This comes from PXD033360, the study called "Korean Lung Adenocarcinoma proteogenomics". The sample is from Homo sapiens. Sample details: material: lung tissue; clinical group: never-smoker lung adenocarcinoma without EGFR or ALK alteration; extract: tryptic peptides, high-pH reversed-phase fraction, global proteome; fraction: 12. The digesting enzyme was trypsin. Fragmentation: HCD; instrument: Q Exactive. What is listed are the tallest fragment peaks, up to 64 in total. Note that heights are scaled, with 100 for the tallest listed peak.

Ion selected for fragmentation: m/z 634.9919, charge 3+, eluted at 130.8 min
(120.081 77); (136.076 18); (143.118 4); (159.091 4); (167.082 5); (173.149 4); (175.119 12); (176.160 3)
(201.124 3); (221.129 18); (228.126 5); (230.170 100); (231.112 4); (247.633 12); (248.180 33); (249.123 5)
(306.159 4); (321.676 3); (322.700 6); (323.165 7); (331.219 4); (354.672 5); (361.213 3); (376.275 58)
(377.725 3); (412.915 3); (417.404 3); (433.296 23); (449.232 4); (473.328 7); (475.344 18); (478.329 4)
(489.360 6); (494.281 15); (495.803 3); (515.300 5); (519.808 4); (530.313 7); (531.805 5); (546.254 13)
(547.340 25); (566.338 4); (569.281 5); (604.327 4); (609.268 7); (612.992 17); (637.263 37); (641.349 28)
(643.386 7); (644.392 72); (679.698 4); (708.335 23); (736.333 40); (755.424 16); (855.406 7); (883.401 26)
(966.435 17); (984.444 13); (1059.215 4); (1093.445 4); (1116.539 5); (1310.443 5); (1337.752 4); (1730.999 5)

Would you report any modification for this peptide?
Yes, it has a TMT 6/10/11-plex tag on the N-terminus, carbamidomethylation on C2, carbamidomethylation on C3 and a TMT 6/10/11-plex tag on K12.

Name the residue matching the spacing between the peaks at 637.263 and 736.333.
The difference is 99.070, which corresponds to valine (V), residue mass 99.068.

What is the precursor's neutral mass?
From (m/z − 1.00728) × 3 we get 1901.954 Da.

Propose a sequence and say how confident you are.
(tmt)-SC(cam)C(cam)VFTFQPNGK(tmt)
Probability correct: 99%

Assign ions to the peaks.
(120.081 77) immonium F; (136.076 18) ?; (143.118 4) ?; (159.091 4) ?; (167.082 5) ?; (173.149 4) ?; (175.119 12) ?; (176.160 3) ?
(201.124 3) ?; (221.129 18) int. FT-CO; (228.126 5) ?; (230.170 100) intact tag; (231.112 4) int. FT-H2O; (247.633 12) ?; (248.180 33) ?; (249.123 5) int. FT
(306.159 4) ?; (321.676 3) ?; (322.700 6) y4++; (323.165 7) ?; (331.219 4) ?; (354.672 5) ?; (361.213 3) ?; (376.275 58) y1
(377.725 3) ?; (412.915 3) ?; (417.404 3) ?; (433.296 23) y2; (449.232 4) ?; (473.328 7) ?; (475.344 18) ?; (478.329 4) ?
(489.360 6) ?; (494.281 15) ?; (495.803 3) ?; (515.300 5) ?; (519.808 4) ?; (530.313 7) y3-NH3; (531.805 5) ?; (546.254 13) ?
(547.340 25) y3; (566.338 4) ?; (569.281 5) ?; (604.327 4) ?; (609.268 7) a3; (612.992 17) ?; (637.263 37) b3; (641.349 28) ?
(643.386 7) ?; (644.392 72) y4; (679.698 4) ?; (708.335 23) a4; (736.333 40) b4; (755.424 16) y5-NH3; (855.406 7) a5; (883.401 26) b5
(966.435 17) b6-H2O; (984.444 13) b6; (1059.215 4) ?; (1093.445 4) ?; (1116.539 5) ?; (1310.443 5) ?; (1337.752 4) ?; (1730.999 5) ?